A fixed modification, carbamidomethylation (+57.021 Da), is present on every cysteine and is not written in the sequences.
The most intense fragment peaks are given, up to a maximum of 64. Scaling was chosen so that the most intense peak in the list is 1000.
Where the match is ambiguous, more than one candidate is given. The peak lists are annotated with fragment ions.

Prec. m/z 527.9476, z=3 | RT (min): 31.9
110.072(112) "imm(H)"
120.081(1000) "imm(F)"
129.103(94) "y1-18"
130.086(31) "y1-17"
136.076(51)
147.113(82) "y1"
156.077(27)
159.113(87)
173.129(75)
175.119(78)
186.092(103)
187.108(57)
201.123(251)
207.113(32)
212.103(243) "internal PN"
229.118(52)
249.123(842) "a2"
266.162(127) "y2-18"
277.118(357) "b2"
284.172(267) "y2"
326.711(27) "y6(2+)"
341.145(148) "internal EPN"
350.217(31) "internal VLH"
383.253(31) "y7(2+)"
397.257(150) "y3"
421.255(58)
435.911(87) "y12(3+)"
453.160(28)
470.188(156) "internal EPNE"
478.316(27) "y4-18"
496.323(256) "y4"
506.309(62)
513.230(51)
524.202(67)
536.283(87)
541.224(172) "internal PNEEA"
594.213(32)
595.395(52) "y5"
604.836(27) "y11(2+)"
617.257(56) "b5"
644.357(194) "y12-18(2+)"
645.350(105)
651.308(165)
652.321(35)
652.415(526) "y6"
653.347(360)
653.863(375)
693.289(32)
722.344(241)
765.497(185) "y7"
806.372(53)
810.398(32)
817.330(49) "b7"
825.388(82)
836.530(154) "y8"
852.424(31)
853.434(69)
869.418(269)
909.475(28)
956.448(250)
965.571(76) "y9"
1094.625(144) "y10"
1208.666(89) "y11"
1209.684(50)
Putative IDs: {"FEPNEEALGVVLHK": "secure"}
Modified residues: none
Theoretical neutral mass: 1580.8199 Da
Error: +0.7 ppm
Source protein: Mitochondrial import inner membrane translocase subunit TIM44 (TIMM44, O43615)
Position in protein: 224-237
Protein's organism: Homo sapiens
Order taken from the database: F1-E2

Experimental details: Species: Homo sapiens. Sample conditions: run type: fraction series; strain: Hep3B; material: cells; health: hepatocellular carcinoma; method: Q Exactive, data-dependent LC-MS/MS; fraction: fraction 4. Fragmented by HCD.